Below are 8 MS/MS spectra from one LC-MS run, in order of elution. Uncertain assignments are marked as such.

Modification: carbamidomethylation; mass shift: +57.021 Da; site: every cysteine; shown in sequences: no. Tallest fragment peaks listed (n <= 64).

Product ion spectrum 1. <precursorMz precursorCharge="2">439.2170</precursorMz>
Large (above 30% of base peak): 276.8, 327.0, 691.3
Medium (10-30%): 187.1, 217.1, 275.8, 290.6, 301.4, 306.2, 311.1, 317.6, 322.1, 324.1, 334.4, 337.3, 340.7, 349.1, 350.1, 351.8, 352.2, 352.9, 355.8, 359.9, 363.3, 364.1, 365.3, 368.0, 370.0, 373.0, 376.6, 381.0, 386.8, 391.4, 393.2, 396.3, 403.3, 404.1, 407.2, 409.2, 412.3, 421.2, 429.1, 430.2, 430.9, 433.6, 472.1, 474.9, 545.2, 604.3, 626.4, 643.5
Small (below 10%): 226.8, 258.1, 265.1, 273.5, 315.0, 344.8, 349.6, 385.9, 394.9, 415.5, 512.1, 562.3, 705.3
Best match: SVSEAQEK
Conf.: 75%
Peak labels:
- 604.3: y5
- 691.3: y6
- 187.1: b2

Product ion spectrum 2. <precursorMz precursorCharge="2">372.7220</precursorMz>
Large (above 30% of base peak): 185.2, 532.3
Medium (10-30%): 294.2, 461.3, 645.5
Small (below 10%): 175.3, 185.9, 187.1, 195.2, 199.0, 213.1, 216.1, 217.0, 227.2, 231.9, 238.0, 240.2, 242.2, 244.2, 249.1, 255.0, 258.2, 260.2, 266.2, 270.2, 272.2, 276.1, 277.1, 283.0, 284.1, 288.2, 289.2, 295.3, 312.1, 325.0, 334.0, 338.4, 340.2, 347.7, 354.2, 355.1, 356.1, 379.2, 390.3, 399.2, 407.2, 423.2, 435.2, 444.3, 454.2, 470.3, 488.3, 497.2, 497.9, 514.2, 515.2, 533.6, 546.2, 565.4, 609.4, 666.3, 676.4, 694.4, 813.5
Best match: VIAATNR
Conf.: 75%
Alternatives: VLAATNR, 20%
Peak labels (first sequence):
- 289.2: y2
- 390.3: y3
- 461.3: y4
- 532.3: y5
- 645.5: y6
- 213.1: b2
- 272.2: y2-NH3
- 444.3: y4-NH3
- 514.2: y5-H2O
- 515.2: y5-NH3
- 195.2: b2-H2O
- 266.2: b3-H2O
- 185.2: a2

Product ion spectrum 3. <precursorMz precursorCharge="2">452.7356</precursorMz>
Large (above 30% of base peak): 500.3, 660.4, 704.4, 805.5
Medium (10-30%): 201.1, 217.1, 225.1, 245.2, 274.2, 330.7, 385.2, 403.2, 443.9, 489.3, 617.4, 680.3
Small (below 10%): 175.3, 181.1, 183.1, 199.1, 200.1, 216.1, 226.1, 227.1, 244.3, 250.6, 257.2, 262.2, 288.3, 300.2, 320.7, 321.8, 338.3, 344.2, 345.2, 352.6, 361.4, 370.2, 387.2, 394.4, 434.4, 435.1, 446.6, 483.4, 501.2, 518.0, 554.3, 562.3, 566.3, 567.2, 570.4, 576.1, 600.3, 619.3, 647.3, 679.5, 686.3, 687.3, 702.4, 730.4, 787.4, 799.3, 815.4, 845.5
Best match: VTSQQWR
Conf.: 95%
Peak labels:
- 175.3: y1
- 361.4: y2
- 489.3: y3
- 617.4: y4
- 704.4: y5
- 805.5: y6
- 403.2: y6(2+)
- 201.1: b2
- 288.3: b3
- 730.4: b6
- 600.3: y4-NH3
- 787.4: y6-H2O
- 183.1: b2-H2O
- 443.9: prec-H2O(2+)

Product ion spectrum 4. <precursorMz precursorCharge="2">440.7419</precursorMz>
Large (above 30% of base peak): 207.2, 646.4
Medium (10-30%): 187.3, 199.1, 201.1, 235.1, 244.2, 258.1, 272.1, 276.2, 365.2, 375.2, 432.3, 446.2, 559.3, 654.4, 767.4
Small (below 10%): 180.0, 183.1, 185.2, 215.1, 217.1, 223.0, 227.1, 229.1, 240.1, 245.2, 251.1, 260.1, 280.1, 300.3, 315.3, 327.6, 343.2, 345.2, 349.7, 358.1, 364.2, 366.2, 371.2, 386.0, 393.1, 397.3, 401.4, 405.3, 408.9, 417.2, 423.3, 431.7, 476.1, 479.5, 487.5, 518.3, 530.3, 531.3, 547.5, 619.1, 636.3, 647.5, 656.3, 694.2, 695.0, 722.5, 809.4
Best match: no reliable match

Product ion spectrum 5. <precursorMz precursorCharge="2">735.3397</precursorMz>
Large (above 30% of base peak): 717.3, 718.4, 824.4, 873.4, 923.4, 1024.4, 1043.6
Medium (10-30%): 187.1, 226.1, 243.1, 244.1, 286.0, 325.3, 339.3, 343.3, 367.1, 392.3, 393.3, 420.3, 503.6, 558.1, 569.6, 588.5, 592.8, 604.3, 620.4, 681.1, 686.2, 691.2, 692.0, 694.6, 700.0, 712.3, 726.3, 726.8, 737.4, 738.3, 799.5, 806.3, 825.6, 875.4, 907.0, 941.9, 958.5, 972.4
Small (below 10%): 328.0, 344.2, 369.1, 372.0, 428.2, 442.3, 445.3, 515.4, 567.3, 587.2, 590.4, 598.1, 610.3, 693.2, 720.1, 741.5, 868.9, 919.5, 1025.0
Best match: SVVCTVSSDCTVR
Conf.: 95%
Peak labels:
- 737.4: y6
- 824.4: y7
- 923.4: y8
- 1024.4: y9
- 592.8: y10(2+)
- 692.0: y12(2+)
- 187.1: b2
- 428.2: b4-H2O
- 726.3: prec-H2O(2+)
- 738.3: y6 M+1

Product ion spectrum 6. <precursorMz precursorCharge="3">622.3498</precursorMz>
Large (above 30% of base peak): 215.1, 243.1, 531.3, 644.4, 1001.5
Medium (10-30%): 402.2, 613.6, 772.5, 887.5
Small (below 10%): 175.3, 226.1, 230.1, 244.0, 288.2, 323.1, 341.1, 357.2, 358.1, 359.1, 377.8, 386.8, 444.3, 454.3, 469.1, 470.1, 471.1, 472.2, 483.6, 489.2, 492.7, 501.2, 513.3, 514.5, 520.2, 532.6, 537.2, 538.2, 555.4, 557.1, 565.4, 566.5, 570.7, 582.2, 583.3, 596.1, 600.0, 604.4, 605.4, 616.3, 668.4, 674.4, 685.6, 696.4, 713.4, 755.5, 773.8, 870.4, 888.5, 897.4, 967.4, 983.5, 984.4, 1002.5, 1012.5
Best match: none found

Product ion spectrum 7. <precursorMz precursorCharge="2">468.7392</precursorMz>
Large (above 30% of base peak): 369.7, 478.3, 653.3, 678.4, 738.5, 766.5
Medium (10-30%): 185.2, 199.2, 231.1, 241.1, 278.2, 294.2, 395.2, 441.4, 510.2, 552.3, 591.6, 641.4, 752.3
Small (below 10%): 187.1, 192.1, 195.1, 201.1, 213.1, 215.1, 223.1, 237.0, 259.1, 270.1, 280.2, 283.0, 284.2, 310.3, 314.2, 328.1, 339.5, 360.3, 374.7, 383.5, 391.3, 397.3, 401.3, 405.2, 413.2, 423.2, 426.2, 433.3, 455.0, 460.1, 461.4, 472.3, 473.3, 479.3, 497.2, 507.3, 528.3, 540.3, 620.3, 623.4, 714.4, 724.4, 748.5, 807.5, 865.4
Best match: EESISLMK
Conf.: 98%
Peak labels:
- 278.2: y2
- 391.3: y3
- 478.3: y4
- 591.6: y5
- 678.4: y6
- 807.5: y7
- 259.1: b2
- 241.1: b2-H2O
- 328.1: b3-H2O
- 441.4: b4-H2O
- 528.3: b5-H2O
- 641.4: b6-H2O
- 231.1: a2
- 479.3: y4 M+1

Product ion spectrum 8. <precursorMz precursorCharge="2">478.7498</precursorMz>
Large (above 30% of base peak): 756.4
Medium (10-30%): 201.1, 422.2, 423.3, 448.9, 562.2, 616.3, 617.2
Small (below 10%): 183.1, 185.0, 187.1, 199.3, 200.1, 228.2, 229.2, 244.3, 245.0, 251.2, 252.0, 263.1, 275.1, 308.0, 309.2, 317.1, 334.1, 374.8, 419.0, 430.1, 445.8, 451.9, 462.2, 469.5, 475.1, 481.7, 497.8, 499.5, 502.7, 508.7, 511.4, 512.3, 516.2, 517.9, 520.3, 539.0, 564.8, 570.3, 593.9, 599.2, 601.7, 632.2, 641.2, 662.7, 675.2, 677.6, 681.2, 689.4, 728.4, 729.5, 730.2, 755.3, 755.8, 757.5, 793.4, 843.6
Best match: no peptide assigned

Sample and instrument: The specimen is from Mus musculus. The study asks which proteins the TP53 target E3 ubiquitin ligase RNF144B controls during suppression of transformation. Oncogene-expressing (E1A and HRas G12V) mouse embryonic fibroblasts carrying a control shRNA against Renilla luciferase or an shRNA against Rnf144b were compared by label-free steady-state proteomics in three biological replicates each. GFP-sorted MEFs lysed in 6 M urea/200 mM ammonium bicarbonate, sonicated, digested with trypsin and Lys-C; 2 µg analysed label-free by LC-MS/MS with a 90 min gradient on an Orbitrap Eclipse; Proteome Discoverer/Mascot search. Sample conditions: material: oncogene-expressing (E1A, HRas G12V) mouse embryonic fibroblasts; genotype: control shRNA (Renilla); medium: DMEM with 10% FBS. Proteolytic enzyme: trypsin. Peptides were fragmented with HCD and the spectra were recorded on Orbitrap Eclipse. The fragment scans are low resolution (about ±0.5 m/z).